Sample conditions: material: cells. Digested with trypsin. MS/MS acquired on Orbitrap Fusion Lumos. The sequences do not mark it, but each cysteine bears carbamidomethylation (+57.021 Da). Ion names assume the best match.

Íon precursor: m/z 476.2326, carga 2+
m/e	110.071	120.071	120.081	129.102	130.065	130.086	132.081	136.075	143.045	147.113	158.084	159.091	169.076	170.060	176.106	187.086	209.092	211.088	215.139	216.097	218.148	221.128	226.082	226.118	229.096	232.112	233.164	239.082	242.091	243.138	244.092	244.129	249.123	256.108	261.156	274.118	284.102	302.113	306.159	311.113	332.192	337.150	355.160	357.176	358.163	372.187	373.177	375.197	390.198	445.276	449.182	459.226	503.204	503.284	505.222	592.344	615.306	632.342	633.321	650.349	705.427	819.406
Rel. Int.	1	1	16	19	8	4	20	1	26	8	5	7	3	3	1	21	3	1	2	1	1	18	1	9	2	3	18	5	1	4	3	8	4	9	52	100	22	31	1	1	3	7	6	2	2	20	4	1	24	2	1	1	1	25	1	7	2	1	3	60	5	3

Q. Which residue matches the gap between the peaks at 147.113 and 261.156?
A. The step is 114.043; asparagine (N) has residue mass 114.043 and matches it.

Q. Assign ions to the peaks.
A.
ion	m/z
y1	147.113
y2	261.156
y3	390.198
y4	503.284
y5	650.349
b2	302.113
b3	449.182
y1-H2O	129.102
y1-NH3	130.086
y2-NH3	244.129
y3-H2O	372.187
y4-H2O++	243.138
y5-H2O	632.342
y5-NH3	633.321
y6-NH3	819.406
b2-H2O	284.102
a2	274.118
int(EN-CO)	216.097
int(EN-H2O)	226.082
int(EN)	244.092
int(LEN)	357.176
imm. F	120.081
imm. W	159.091

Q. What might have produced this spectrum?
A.
1) DWFLENK - high